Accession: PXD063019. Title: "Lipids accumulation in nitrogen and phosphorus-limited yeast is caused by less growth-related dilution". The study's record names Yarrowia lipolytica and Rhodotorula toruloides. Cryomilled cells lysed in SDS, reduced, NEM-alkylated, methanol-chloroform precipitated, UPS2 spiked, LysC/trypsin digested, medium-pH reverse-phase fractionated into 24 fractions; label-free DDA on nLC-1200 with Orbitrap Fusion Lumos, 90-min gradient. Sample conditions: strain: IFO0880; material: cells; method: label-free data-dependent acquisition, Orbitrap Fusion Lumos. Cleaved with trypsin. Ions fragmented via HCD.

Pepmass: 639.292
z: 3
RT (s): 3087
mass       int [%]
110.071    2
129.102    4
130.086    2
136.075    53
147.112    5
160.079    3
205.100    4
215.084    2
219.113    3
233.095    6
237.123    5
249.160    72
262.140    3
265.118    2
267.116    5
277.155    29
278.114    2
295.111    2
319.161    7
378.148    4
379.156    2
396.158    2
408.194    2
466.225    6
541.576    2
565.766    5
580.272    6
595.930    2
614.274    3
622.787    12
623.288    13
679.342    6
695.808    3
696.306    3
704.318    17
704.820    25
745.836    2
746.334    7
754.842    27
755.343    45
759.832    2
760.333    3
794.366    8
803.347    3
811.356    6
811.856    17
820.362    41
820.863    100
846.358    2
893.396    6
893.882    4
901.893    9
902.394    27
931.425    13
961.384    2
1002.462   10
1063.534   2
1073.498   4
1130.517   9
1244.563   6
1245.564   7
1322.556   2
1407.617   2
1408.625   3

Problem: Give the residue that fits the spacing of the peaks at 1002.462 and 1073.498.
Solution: The gap equals 71.036 and corresponds to alanine (A), which has a residue mass of 71.037.

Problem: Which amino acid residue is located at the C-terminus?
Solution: K (lysine).

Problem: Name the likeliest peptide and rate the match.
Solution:
#1 LYMTYNGAAHDVNFGDK (0.99)

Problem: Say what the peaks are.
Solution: 147.112 y1 +K, 262.140 y2 +D, 319.161 y3 +G, 466.225 y4 +F, 580.272 y5 +N, 679.342 y6 +V, 794.366 y7 +D, 931.425 y8 +H, 1002.462 y9 +A, 1073.498 y10 +A, 1130.517 y11 +G, 565.766 y11++, 1244.563 y12 +N, 622.787 y12++, 1407.617 y13 +Y, 704.318 y13++, 754.842 y14++ +T, 820.362 y15++ +M, 901.893 y16++ +Y, 277.155 b2 +LY, 408.194 b3 +M, 129.102 y1-H2O, 130.086 y1-NH3, 614.274 y12-NH3++, 695.808 y13-NH3++, 745.836 y14-H2O++, 746.334 y14-NH3++, 811.356 y15-H2O++, 811.856 y15-NH3++, 249.160 a2, 205.100 int MT-CO, 215.084 int MT-H2O, 233.095 int MT, 237.123 int TY-CO, 265.118 int TY, 267.116 int YM-CO, 278.114 int YN, 295.111 int YM, 378.148 int YMT-H2O, 396.158 int YMT, 110.071 imm(H), 136.075 imm(Y), 623.288 y12++ isotope, 696.306 y13-NH3++ isotope, 704.820 y13++ isotope, 755.343 y14++ isotope, 1245.564 y12 isotope, 1408.625 y13 isotope

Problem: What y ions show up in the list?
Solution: y1, y2, y3, y4, y5, y6, y7, y8, y9, y10, y11, y12, y13, y14, y15 and y16.

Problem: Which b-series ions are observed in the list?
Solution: b2 and b3.